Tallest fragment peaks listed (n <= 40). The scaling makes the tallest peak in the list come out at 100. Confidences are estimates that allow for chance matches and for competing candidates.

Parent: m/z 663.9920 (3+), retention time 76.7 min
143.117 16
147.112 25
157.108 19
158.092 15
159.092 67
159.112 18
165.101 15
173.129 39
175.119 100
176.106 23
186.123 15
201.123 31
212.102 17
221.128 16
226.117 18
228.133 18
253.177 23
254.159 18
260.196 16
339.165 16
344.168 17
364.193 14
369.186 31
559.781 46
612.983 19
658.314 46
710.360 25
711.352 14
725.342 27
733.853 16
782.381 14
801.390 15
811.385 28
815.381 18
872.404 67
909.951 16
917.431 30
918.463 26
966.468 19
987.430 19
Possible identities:
- RPDTTRLYDFNSYWR [confident, 99%]
Modified residues: none
Chemical formula: C90H128N26O26
Precursor mass error: +2.4 ppm
Matched intensity: 58%
Bond coverage: 10 of 14
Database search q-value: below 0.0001
Protein: Iduronate 2-sulfatase (IDS, A0A3Q2I943)
Protein's organism: Equus caballus
Assignments: 157.108 [y1-H2O], 158.092 [y1-NH3], 159.092 [imm W], 175.119 [y1], 254.159 [b2], 344.168 [y2-NH3], 364.193 [b6++], 369.186 [b3], 559.781 [b9++], 658.314 [prec-NH3+++], 710.360 [b6-NH3], 725.342 [y5], 733.853 [b12++], 811.385 [y12++], 815.381 [b13++], 872.404 [y6], 917.431 [y14++], 987.430 [y7]

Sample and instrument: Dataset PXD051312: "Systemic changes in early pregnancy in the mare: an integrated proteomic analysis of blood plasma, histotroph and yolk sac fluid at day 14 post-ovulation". The analysed material came from Equus caballus. Enzyme used for proteolysis: trypsin. Precursor fragmentation: HCD.